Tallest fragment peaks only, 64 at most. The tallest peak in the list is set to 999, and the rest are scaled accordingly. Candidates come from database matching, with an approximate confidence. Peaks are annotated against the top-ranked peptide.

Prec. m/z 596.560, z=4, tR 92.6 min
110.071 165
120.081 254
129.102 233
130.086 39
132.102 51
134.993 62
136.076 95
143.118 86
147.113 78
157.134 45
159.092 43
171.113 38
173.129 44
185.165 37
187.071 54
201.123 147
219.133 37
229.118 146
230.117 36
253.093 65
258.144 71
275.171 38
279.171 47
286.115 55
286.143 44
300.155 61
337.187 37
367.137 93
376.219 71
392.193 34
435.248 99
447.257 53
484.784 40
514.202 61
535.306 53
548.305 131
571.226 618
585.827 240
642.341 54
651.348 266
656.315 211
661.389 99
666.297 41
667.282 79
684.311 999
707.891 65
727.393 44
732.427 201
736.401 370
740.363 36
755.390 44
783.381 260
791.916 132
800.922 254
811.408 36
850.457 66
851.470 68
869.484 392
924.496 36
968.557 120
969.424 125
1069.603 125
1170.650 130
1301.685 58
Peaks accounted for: 147.113 y1 | 275.171 y2 | 376.219 y3 | 447.257 y4 | 548.305 y5 | 661.389 y6 | 732.427 y7 | 869.484 y8 | 435.248 y8^2+ | 968.557 y9 | 484.784 y9^2+ | 1069.603 y10 | 535.306 y10^2+ | 1170.650 y11 | 585.827 y11^2+ | 1301.685 y12 | 651.348 y12^2+ | 707.891 y13^2+ | 736.401 y14^2+ | 800.922 y15^2+ | 850.457 y16^2+ | 253.093 b2 | 367.137 b3 | 514.202 b4 | 571.226 b5 | 286.115 b5^2+ | 684.311 b6 | 783.381 b7 | 392.193 b7^2+ | 129.102 y1-18 | 130.086 y1-17 | 258.144 y2-17 | 851.470 y8-18 | 642.341 y12-18^2+ | 727.393 y14-18^2+ | 791.916 y15-18^2+ | 666.297 b6-18 | 667.282 b6-17 | 656.315 a6 | 755.390 a7 | 143.118 int(GI-28) | 171.113 int(GI) | 173.129 int(TV-28) | 187.071 int(EG) | 201.123 int(TV) | 229.118 int(VE) | 286.143 int(VEG) | 300.155 int(EGL) | 110.071 H immonium | 120.081 F immonium
Top hit: HDNFGIVEGLMTTVHAITATQK, very likely, 90%
Theoretical neutral mass: 2382.2002 Da | Cleavages seen: 20 of 21 | Organism: Homo sapiens | Observed mass: 2382.211 Da

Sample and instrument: Species listed for the study: Escherichia coli and Homo sapiens. Sample details: strain: A549; material: cells. Peptides analyzed as is, no protease digest. Which instrument and fragmentation? Orbitrap Exploris 480 and HCD.